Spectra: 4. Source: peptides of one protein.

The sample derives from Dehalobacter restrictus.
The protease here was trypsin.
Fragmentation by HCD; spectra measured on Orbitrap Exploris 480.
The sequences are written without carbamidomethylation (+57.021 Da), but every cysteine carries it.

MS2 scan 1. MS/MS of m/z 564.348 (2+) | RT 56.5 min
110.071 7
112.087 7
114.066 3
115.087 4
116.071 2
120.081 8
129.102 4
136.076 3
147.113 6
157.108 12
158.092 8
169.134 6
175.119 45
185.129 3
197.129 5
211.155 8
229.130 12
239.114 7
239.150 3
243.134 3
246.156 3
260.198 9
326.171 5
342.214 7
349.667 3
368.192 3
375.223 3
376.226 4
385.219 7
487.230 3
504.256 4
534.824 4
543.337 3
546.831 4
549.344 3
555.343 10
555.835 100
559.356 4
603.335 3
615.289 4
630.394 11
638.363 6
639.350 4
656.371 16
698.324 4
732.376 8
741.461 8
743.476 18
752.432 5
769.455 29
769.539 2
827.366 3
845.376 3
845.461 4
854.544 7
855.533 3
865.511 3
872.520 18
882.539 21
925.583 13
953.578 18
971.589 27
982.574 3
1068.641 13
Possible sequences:
1. RVEIASILAR | secure, 99%
Marked peaks: 175.119 -> y1, 246.156 -> y2, 559.356 -> y5, 630.394 -> y6, 743.476 -> y7, 872.520 -> y8, 971.589 -> y9, 385.219 -> b3, 656.371 -> b6, 769.455 -> b7, 882.539 -> b8, 953.578 -> b9, 157.108 -> y1-H2O, 158.092 -> y1-NH3, 229.130 -> y2-NH3, 342.214 -> y3-NH3, 239.150 -> b2-NH3, 368.192 -> b3-NH3, 638.363 -> b6-H2O, 639.350 -> b6-NH3, 752.432 -> b7-NH3, 376.226 -> b7-H2O++, 865.511 -> b8-NH3, 741.461 -> a7, 854.544 -> a8, 925.583 -> a9, 555.343 -> prec-H2O++, 555.835 -> prec-NH3++, 185.129 -> internal-IA, 243.134 -> internal-EI, 112.087 -> Imm-R-NH3

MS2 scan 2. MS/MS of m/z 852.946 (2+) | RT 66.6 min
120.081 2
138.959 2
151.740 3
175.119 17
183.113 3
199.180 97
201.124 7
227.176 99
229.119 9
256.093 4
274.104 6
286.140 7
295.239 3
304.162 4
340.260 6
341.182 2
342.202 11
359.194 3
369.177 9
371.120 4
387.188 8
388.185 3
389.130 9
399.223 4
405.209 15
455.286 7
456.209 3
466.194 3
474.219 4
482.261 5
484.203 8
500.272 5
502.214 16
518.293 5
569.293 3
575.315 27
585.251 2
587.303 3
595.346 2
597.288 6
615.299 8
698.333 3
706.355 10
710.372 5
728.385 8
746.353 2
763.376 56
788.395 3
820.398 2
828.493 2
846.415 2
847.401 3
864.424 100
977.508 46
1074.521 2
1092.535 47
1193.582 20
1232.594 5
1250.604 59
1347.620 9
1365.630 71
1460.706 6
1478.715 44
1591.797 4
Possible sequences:
1. ILLDGTDITGMGITER | secure, 99%
Marked peaks: 175.119 -> y1, 304.162 -> y2, 405.209 -> y3, 518.293 -> y4, 575.315 -> y5, 706.355 -> y6, 763.376 -> y7, 864.424 -> y8, 977.508 -> y9, 1092.535 -> y10, 1193.582 -> y11, 1250.604 -> y12, 1365.630 -> y13, 1478.715 -> y14, 1591.797 -> y15, 227.176 -> b2, 340.260 -> b3, 455.286 -> b4, 728.385 -> b7, 388.185 -> y3-NH3, 746.353 -> y7-NH3, 846.415 -> y8-H2O, 847.401 -> y8-NH3, 1074.521 -> y10-H2O, 1232.594 -> y12-H2O, 1347.620 -> y13-H2O, 1460.706 -> y14-H2O, 595.346 -> b6-H2O, 710.372 -> b7-H2O, 199.180 -> a2, 201.124 -> internal-LD-CO, 229.119 -> internal-LD, 256.093 -> internal-DGT-H2O, 274.104 -> internal-DGT, 286.140 -> internal-LDG, 342.202 -> internal-LLD, 387.188 -> internal-LDGT, 389.130 -> internal-DGTD, 399.223 -> internal-LLDG

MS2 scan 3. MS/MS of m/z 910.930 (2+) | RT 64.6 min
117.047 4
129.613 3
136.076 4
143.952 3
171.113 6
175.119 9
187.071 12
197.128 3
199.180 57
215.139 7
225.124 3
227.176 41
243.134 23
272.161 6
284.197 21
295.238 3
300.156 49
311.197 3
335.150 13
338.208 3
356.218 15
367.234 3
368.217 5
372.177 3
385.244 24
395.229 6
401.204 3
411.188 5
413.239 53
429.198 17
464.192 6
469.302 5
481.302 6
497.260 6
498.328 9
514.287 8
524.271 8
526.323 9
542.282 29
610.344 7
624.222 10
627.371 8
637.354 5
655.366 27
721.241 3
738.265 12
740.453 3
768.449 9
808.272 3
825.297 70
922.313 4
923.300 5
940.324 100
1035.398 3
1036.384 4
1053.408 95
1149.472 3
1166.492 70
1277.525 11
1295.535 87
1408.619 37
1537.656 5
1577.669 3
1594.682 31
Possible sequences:
1. ILGEIELLDSNCECR | secure, 99%
Marked peaks: 175.119 -> y1, 335.150 -> y2, 464.192 -> y3, 624.222 -> y4, 738.265 -> y5, 825.297 -> y6, 940.324 -> y7, 1053.408 -> y8, 1166.492 -> y9, 1295.535 -> y10, 1408.619 -> y11, 1537.656 -> y12, 1594.682 -> y13, 227.176 -> b2, 284.197 -> b3, 413.239 -> b4, 526.323 -> b5, 655.366 -> b6, 768.449 -> b7, 721.241 -> y5-NH3, 808.272 -> y6-NH3, 922.313 -> y7-H2O, 923.300 -> y7-NH3, 1035.398 -> y8-H2O, 1036.384 -> y8-NH3, 1149.472 -> y9-NH3, 1277.525 -> y10-H2O, 1577.669 -> y13-NH3, 395.229 -> b4-H2O, 637.354 -> b6-H2O, 199.180 -> a2, 385.244 -> a4, 498.328 -> a5, 627.371 -> a6, 740.453 -> a7, 171.113 -> internal-LG, 187.071 -> internal-GE, 215.139 -> internal-EI-CO, 225.124 -> internal-EI-H2O, 243.134 -> internal-EI, 300.156 -> internal-LGE, 338.208 -> internal-IEL-H2O, 356.218 -> internal-IEL, 372.177 -> internal-EIE, 429.198 -> internal-GEIE, 469.302 -> internal-IELL

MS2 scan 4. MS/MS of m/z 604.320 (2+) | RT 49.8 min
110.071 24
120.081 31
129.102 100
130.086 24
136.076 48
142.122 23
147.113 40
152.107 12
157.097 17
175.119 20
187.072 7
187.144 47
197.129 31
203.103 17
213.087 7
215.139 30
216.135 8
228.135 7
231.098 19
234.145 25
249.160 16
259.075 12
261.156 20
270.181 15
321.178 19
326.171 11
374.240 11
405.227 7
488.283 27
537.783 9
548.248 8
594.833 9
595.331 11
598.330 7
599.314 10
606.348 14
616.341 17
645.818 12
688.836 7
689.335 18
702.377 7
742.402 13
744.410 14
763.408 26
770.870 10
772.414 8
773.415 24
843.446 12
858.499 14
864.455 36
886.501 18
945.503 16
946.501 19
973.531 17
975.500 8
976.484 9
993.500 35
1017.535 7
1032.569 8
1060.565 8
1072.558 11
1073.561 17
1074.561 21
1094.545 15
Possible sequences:
1. LTETFQNLNK | secure, 99%
Marked peaks: 147.113 -> y1, 261.156 -> y2, 374.240 -> y3, 488.283 -> y4, 616.341 -> y5, 763.408 -> y6, 864.455 -> y7, 993.500 -> y8, 1094.545 -> y9, 215.139 -> b2, 129.102 -> y1-H2O, 130.086 -> y1-NH3, 599.314 -> y5-NH3, 197.129 -> b2-H2O, 326.171 -> b3-H2O, 187.144 -> a2, 120.081 -> Imm-F
Likely also present: GVIYSSEGATTHTVVMR/3 at m/z 603.31, with 157.097 -> b2, 175.119 -> y1, 270.181 -> b3, 405.227 -> y3, 742.402 -> y6, 843.446 -> y7, 1072.558 -> y10

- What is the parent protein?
  ATP-binding cassette domain-containing protein (GQ588_05125, A0A857DH74).

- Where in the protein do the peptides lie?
  ILLDGTDITGMGITER (63-78), RVEIASILAR (144-153), LTETFQNLNK (175-184), ILGEIELLDSNCECR (223-237).

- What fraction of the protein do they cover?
  51/249 residues (20%).